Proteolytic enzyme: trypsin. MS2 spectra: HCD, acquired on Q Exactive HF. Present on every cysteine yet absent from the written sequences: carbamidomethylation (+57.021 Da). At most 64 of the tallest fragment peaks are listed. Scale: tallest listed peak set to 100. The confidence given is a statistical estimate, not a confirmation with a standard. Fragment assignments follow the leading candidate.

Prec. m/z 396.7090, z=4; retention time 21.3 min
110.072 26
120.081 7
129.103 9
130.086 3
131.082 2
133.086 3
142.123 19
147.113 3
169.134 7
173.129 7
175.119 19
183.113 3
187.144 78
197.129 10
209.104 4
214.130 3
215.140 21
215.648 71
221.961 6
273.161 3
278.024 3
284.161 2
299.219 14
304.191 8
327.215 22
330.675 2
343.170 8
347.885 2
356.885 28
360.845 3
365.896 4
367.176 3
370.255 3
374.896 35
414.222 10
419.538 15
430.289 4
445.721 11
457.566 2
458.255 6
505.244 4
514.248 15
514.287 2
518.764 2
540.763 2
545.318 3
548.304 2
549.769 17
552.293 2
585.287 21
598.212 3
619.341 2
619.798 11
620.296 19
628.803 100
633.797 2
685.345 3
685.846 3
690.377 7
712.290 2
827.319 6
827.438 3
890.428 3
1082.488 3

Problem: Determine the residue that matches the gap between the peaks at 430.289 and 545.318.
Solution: With a residue mass of 115.027, aspartate (D) matches the gap of 115.029.

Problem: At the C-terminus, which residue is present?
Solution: Arginine, R.

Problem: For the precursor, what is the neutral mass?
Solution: The m/z less the proton mass (1.00728), all multiplied by 4, is 1582.807 Da.

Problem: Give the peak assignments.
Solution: y1 +R = 175.119, y3 +VR = 430.289, y3(2+) = 215.648, y4 +D = 545.318, y4(2+) = 273.161, y5(2+) +D = 330.675, y7 +TE = 890.428, y7(2+) = 445.721, y8(2+) +H = 514.248, y8(3+) = 343.170, y9(2+) +A = 549.769, y10(2+) +A = 585.287, y11(2+) +S = 628.803, y11(3+) = 419.538, y12(2+) +L = 685.345, b2 +IT = 215.140, y8-18(2+) = 505.244, y9-18(2+) = 540.763, y11-18(2+) = 619.798, y11-17(2+) = 620.296, b2-18 = 197.129, a2 = 187.144, int(AH) = 209.104, imm H = 110.072, y12(2+) isotope = 685.846

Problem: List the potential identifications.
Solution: {"ITLSAAHTEDDVRR": "99%"}
Looks chimeric with: RGLMTTVHAATATQK [z=4] - y1 = 147.113, b2 = 214.130, b3 = 327.215, b4 = 458.255, y5 = 548.304, y6 = 619.341, y7 = 690.377, y8 = 827.438